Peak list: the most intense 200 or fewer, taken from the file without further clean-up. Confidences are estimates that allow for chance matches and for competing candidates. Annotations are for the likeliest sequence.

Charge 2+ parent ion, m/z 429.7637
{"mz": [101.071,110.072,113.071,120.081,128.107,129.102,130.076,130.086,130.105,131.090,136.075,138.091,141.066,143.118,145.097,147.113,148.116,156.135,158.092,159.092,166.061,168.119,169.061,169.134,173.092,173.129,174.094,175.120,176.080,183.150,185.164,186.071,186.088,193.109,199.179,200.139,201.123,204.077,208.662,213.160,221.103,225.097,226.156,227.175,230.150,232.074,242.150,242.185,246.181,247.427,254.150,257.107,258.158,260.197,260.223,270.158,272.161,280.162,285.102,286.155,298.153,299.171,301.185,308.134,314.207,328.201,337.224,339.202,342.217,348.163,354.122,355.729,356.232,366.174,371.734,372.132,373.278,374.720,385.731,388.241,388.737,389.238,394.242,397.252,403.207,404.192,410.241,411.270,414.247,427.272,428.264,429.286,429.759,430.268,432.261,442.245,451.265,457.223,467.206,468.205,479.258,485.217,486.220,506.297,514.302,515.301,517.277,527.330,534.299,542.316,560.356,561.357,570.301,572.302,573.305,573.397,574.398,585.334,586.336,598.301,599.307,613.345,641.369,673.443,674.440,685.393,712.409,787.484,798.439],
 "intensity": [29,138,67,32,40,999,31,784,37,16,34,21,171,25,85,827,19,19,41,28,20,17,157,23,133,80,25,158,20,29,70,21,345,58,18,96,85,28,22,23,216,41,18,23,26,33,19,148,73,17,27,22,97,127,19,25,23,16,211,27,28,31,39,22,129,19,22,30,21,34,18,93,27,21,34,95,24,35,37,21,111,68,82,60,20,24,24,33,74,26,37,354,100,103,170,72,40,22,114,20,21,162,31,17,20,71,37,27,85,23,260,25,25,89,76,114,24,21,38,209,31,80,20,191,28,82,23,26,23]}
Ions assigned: 147.113 (y1), 246.181 (y2), 432.261 (y3), 560.356 (y4), 673.443 (y5), 337.224 (y5^2), 787.484 (y6), 394.242 (y6^2), 186.088 (b2), 299.171 (b3), 613.345 (b5), 712.409 (b6), 129.102 (y1-18), 130.086 (y1-17), 414.247 (y3-18), 385.731 (y6-17^2), 169.061 (b2-17), 410.241 (b4-17), 158.092 (a2), 428.264 (internal-IKW), 159.092 (imm(W)), 130.105 (y1-18+i), 131.090 (y1-17+i), 148.116 (y1+i), 561.357 (y4+i)
Candidates:
- ANIKWVK - 99%
Formula: C41H67N11O9
Calculated monoisotopic mass: 857.5123 Da
Mass error: +0.6 ppm
Intensity explained: 43%
Bonds covered: 6 of 6
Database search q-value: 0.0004
Protein: Aminopeptidase N (ANPEP, P15144)
Position in protein: 946-952
Observed mass: 857.513 Da
Residues whose order the peaks leave open: none

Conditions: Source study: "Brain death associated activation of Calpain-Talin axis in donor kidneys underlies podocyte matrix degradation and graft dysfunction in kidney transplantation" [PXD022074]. Species of origin: Homo sapiens. Experimental condition: run type: fraction series; material: kidney cortex biopsy, pooled; fraction: gel slice 06. Proteins were digested with trypsin. These spectra were measured on Q Exactive HF.